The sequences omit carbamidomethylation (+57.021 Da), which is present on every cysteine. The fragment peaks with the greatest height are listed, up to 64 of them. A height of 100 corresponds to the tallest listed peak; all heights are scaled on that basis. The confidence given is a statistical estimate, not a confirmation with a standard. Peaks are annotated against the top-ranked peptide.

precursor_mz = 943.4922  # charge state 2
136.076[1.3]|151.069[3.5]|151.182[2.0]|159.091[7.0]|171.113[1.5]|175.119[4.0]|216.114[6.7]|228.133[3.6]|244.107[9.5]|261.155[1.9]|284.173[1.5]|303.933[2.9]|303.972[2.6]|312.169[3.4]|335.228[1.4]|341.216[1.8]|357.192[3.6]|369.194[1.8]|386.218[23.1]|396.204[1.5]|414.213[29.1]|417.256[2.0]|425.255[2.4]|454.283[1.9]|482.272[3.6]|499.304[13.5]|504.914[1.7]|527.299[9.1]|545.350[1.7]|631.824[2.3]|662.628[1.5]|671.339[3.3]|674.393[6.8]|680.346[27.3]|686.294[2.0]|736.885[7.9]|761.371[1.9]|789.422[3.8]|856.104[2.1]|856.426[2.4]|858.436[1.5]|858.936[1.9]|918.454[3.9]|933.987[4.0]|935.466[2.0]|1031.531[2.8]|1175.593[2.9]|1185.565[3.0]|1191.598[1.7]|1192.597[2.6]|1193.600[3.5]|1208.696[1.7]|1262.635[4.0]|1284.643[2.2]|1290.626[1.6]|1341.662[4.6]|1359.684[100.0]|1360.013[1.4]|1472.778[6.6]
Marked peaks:
m/z 175.119: y1
m/z 417.256: y3
m/z 545.350: y4
m/z 674.393: y5
m/z 789.422: y6
m/z 918.454: y7
m/z 1031.531: y8
m/z 1175.593: y10
m/z 1262.635: y11
m/z 631.824: y11 2+
m/z 1359.684: y12
m/z 680.346: y12 2+
m/z 1472.778: y13
m/z 736.885: y13 2+
m/z 858.436: y15 2+
m/z 171.113: b2
m/z 228.133: b3
m/z 414.213: b4
m/z 527.299: b5
m/z 856.426: b16 2+
m/z 1341.662: y12-H2O
m/z 671.339: y12-H2O 2+
m/z 396.204: b4-H2O
m/z 386.218: a4
m/z 499.304: a5
m/z 216.114: int GW-CO
m/z 244.107: int GW
m/z 357.192: int IGW
m/z 159.091: imm W
m/z 858.936: y15 2+ isotope
Potential peptides:
1. GIGWIPSGSLEDEKNKR, 0.99
Precursor error: +0.3 ppm
Matched intensity: 82%
Bonds covered: 13 of 16
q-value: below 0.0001
Precursor neutral mass: 1884.970 Da

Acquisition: Source species: Mus musculus. Tissue proteins run briefly into an SDS-PAGE gel, single band excised, trypsin digested; label-free shotgun LC-MS/MS on a Q Exactive HF; Mascot search against mouse SwissProt. Enzyme used for proteolysis: trypsin. Spectra were recorded on Q Exactive HF using HCD fragmentation.